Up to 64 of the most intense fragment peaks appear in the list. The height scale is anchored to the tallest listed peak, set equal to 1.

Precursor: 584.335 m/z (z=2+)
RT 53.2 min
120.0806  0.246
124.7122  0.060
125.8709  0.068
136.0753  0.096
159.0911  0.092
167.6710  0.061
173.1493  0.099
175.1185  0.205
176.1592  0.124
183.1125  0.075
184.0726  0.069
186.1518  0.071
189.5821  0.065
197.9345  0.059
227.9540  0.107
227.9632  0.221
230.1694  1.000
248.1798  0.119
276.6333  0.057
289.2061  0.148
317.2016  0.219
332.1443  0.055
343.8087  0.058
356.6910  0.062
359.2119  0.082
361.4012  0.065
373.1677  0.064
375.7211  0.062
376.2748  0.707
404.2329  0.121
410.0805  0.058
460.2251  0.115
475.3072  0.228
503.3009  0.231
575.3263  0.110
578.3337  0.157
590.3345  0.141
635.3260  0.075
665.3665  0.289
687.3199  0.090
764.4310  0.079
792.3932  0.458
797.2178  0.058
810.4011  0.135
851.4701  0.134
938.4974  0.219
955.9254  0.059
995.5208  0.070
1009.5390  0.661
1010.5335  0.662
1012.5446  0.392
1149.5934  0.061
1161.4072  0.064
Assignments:
376.2748  y1
578.3337  y3
665.3665  y4
764.4310  y5
851.4701  y6
317.2016  b1
404.2329  b2
503.3009  b3
590.3345  b4
792.3932  b6
289.2061  a1
475.3072  a3
575.3263  precursor-H2O^2
230.1694  whole tag
Best match: [+229.1629]-SSVSSDK[+229.1629] (0.98)
Chemical formula: C43[13C]8H88N10[15N]2O18; Monoisotopic mass: 1166.6549 Da; Matched intensity: 44%; Backbone bonds with an ion: 5 of 6; Measured neutral mass: 1166.655 Da

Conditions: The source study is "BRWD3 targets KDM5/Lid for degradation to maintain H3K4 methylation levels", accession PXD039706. The sample was prepared from Drosophila melanogaster. Conditions of this sample: material: embryos; time: 18-24 h after egg laying; extract: anti-HA immunoprecipitation; mixed conditions: BRWD3-HA IP and Oregon-R control IP, 3 replicates each. Proteolysis: trypsin. Spectra were recorded on Orbitrap Fusion using HCD fragmentation.